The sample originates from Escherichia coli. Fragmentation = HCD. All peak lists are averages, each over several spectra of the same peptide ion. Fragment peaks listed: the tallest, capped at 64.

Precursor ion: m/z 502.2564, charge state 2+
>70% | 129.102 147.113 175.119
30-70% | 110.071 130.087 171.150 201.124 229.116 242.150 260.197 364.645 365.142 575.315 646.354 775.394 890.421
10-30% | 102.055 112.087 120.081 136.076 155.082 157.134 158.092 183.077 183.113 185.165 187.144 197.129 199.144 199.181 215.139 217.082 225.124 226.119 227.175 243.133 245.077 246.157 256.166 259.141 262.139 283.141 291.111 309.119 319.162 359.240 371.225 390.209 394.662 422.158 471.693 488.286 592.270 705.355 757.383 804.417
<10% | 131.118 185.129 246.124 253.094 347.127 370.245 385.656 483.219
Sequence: LDEASELAR, probability 80%; LDS[+42.0106]ASEIAR, probability 10%
More than one peptide fits the precursor and some of the fragments.
Identified fragments, assuming the first: 102.055 [Imm-E], 112.087 [Imm-R-NH3], 158.092 [y1-NH3], 175.119 [y1], 201.124 [a2], 229.116 [b2], 246.157 [y2], 359.240 [y3], 488.286 [y4], 575.315 [y5], 646.354 [y6], 757.383 [y7-H2O], 775.394 [y7], 890.421 [y8]